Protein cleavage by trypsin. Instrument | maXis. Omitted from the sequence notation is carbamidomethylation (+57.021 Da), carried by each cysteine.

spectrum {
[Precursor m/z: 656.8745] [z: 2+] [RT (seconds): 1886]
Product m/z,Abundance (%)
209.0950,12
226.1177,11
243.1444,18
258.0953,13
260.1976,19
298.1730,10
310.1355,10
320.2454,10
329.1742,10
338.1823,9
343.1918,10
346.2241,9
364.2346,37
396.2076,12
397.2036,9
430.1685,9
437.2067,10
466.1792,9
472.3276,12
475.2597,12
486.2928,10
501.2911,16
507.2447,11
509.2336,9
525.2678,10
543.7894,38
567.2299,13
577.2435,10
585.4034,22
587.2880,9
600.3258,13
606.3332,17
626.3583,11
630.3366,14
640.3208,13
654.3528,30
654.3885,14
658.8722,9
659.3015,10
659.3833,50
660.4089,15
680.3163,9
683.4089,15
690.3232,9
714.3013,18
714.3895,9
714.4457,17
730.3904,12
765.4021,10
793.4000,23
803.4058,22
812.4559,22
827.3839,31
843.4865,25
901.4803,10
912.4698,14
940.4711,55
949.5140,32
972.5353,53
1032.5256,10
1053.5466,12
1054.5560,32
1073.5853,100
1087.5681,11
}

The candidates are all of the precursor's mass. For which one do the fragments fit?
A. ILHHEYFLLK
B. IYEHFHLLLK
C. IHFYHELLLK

A, which is ILHHEYFLLK. For the b and y ions, the match counts are 14 for A, 6 for B and 5 for C.

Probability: 0.99
Fragment annotation: y2 (260.20), b3-18 (346.22), b3 (364.23), b6^2 (397.20), y7^2 (475.26), b4 (501.29), y8^2 (543.79), HHEY internal (567.23), HEYF internal (577.24), y9^2 (600.33), b5 (630.34), y5 (683.41), a6 (765.40), b6 (793.40), y6 (812.46), a7 (912.47), b7 (940.47), y7 (949.51), b8 (1053.55)